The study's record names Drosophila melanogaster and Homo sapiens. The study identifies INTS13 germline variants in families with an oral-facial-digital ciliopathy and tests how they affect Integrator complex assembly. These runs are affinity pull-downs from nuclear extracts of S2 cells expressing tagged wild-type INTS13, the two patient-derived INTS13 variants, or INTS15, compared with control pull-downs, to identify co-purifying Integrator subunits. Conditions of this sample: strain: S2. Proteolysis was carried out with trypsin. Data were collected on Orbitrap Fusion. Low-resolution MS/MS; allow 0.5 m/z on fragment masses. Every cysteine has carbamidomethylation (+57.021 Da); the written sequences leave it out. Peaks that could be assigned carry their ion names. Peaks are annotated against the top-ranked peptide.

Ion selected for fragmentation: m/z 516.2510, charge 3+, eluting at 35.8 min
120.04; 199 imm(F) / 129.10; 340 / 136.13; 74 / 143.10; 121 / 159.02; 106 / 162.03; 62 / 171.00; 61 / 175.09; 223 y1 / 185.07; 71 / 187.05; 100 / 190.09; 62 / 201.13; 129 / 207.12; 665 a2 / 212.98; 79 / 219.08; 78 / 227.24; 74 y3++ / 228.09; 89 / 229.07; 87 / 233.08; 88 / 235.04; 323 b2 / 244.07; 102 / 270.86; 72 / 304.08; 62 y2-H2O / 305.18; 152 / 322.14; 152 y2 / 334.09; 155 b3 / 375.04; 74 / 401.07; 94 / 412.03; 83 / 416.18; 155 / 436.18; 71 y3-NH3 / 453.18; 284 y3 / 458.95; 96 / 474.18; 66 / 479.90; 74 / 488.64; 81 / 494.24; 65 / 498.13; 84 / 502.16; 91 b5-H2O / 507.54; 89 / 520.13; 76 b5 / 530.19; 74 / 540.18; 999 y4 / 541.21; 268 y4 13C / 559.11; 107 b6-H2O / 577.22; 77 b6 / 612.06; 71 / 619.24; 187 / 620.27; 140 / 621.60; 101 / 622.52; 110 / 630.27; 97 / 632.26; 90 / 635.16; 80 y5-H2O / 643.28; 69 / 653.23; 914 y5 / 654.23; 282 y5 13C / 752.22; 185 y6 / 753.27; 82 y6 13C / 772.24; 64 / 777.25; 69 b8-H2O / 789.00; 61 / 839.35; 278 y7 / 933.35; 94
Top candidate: SFVADGMSVLSMFR
Confidence: 0.99
Lower-ranked matches: none
Modifications: none | Molecular formula: C68H107N17O20S2 | Mass error: -0.5 ppm | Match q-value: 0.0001 | Organism: Drosophila melanogaster | Precursor neutral mass: 1545.731 Da | Order not shown by the fragments: S1-F2, A4-D5